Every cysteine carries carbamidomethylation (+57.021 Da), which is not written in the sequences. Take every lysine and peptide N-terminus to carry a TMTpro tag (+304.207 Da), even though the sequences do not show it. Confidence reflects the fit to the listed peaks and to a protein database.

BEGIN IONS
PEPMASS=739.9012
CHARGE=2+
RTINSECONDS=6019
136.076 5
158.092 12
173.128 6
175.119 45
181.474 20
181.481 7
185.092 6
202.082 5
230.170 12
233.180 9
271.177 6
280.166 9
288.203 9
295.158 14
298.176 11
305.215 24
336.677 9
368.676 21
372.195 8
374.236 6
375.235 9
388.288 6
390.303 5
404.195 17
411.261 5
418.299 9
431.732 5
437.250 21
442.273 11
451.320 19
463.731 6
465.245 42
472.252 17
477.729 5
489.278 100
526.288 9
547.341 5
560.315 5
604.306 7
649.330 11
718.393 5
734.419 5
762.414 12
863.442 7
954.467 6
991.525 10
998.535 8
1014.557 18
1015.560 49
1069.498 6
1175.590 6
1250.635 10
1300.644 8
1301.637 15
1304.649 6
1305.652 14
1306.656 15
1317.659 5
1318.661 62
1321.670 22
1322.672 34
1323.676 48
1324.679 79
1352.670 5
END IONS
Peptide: CPSLLDNSLR
Confidence: high, 99%
Runners-up: none in contention
Mods: only the fixed ones; Elemental formula: C56[13C]7H108N16[15N]2O20S; Precursor mass error: -0.3 ppm; Intensity explained: 37%; Bond coverage: 8 of 9; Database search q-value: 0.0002; From protein: Ubiquitin carboxyl-terminal hydrolase 11 (Usp11, Q99K46); Species: Mus musculus; Precursor neutral mass: 1477.788 Da; Residues whose order the peaks leave open: P2-S3
Matched peaks: 175.119 y1 | 288.203 y2 | 375.235 y3 | 489.278 y4 | 604.306 y5 | 1014.557 y9 | 465.245 b1 | 649.330 b3 | 762.414 b4 | 158.092 y1-17 | 271.177 y2-17 | 472.252 y4-17 | 437.250 a1 | 734.419 a4 | 280.166 PSL-18 internal | 298.176 PSL internal | 411.261 PSLL internal | 526.288 PSLLD internal | 305.215 cleaved tag

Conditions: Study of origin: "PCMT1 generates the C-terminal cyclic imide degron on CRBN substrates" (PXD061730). Species in the dataset: Homo sapiens and Mus musculus. The sample: run type: fraction series; material: hippocampus; tmt channels: wild type and Crbn knockout mice (4 each); fraction: 10. Digest: trypsin. Recorded with HCD fragmentation (instrument: Orbitrap Eclipse).